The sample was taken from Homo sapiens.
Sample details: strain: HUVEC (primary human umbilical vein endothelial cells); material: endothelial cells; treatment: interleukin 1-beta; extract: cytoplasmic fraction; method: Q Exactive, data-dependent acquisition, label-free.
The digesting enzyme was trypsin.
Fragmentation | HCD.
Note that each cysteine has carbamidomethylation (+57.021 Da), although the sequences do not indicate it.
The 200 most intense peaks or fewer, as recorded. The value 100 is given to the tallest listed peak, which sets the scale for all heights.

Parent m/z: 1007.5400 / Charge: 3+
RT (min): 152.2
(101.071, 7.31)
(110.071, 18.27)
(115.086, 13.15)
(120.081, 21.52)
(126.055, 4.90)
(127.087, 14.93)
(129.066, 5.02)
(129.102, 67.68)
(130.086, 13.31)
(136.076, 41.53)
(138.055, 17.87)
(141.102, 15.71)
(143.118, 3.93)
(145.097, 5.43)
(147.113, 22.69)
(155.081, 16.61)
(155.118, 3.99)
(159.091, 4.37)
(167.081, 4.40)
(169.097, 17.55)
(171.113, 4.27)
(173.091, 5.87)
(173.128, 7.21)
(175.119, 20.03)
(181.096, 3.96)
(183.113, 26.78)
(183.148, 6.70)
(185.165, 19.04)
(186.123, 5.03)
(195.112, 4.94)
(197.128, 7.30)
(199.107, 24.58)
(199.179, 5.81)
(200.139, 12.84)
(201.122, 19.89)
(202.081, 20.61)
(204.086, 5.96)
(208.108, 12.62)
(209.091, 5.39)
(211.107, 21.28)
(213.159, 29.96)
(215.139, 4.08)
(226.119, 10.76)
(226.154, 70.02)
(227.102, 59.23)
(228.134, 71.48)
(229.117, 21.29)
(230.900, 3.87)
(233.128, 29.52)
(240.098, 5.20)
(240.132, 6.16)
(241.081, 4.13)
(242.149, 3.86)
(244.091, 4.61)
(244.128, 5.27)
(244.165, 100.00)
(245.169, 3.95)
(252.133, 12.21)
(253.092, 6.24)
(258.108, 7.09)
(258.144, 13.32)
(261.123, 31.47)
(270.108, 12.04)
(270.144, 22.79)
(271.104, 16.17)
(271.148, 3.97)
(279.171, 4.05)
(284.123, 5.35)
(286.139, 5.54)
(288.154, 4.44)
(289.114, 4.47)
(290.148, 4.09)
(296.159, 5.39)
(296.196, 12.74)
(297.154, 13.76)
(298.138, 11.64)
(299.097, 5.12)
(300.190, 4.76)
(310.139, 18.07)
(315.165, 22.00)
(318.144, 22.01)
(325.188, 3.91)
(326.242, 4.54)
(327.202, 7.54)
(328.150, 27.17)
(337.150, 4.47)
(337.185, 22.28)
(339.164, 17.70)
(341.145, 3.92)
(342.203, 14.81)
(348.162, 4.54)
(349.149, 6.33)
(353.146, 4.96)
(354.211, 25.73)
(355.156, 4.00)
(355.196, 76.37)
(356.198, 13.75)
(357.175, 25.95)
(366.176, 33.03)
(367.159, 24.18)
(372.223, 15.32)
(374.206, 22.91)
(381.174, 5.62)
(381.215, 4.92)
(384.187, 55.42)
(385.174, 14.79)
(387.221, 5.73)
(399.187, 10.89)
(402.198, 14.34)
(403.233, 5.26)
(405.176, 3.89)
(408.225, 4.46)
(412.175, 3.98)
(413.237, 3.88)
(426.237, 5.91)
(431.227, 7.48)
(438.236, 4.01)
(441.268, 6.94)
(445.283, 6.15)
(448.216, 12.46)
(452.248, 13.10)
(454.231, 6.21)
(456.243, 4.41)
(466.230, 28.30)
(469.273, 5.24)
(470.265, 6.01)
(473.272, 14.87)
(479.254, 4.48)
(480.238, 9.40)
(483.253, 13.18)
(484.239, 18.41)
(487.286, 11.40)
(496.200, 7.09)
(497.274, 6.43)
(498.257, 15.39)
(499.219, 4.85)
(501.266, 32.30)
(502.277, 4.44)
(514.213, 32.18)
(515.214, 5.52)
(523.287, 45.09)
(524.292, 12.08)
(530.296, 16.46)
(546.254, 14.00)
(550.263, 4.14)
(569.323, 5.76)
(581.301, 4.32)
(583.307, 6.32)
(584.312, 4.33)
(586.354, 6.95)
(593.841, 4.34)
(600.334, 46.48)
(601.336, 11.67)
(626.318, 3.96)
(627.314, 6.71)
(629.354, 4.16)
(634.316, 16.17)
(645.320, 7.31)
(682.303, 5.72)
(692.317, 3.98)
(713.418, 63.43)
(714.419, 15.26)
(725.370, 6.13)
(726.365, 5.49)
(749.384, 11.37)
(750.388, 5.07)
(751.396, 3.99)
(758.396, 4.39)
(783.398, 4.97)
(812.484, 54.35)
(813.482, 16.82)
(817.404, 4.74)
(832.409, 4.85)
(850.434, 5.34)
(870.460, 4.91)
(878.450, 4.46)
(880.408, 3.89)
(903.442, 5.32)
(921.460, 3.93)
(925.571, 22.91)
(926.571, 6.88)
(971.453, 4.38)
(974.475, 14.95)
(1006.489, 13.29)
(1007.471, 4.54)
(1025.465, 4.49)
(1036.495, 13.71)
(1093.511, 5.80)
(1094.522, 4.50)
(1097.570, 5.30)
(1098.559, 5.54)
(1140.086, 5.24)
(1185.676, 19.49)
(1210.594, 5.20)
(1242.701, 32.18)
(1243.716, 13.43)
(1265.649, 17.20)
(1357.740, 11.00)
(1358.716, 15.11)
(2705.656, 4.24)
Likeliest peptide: LNSSIVEPKEPAPETADGPYLVIVEQPK
Conf.: highly likely
PTMs: none
Molecular formula: C136H218N32O45
Calculated mass: 3019.5754 Da
Precursor mass error: +7.5 ppm
Matched intensity: 55%
Source protein: Nuclear factor NF-kappa-B p100 subunit (NFKB2, Q00653)
Observed mass: 3019.598 Da
Stretches of unproven order: L1-N2, I5-E10, P11-A12, P13-A16, P19-Y20
Identified fragments: 101.07 Q immonium; 129.10 y1-H2O; 130.09 y1-NH3; 136.08 Y immonium; 147.11 y1; 200.14 a2; 211.11 b2-NH3; 226.15 y2-H2O; 228.13 b2; 244.09 ADG internal; 244.17 y2; 245.17 y2 M+1; 270.11 DGP internal; 270.14 SSI-H2O internal; 271.10 NSS-H2O internal; 271.15 SSI-H2O internal M+1; 288.15 SSI internal; 289.11 NSS internal; 297.15 b3-H2O; 298.14 b3-NH3; 300.19 SIV internal; 310.14 PET-H2O internal; 315.17 b3; 318.14 GPY internal; 326.24 LVI internal; 328.15 PET internal; 339.16 VEQ-H2O internal; 341.15 ADGP internal; 342.20 IVE internal; 354.21 y3-H2O; 355.20 y3-NH3; 356.20 y3-NH3 M+1; 357.18 VEQ internal; 372.22 y3; 374.21 a4; 384.19 b4-H2O; 385.17 b4-NH3; 387.22 SSIV internal; 399.19 APET internal; 402.20 b4; 426.24 KEPA internal; 431.23 GPYL internal; 441.27 VIVE internal; 452.25 PKEP internal; 454.23 VEQP internal; 473.27 PYLV internal; 483.25 y4-H2O; 484.24 y4-NH3; 497.27 b5-H2O; 498.26 b5-NH3; 501.27 y4; 514.21 PETAD internal; 515.21 PETAD internal M+1; 523.29 PKEPA internal; 524.29 PKEPA internal M+1; 583.31 y5-NH3; 584.31 y5-NH3 M+1; 586.35 PYLVI internal; 600.33 y5; 601.34 y5 M+1; 713.42 y6; 714.42 y6 M+1; 726.37 b7-NH3; 812.48 y7; 813.48 y7 M+1; 878.45 y16++; 925.57 y8; 926.57 y8 M+1; 1097.57 b10; 1185.68 y10; 1242.70 y11; 1357.74 y12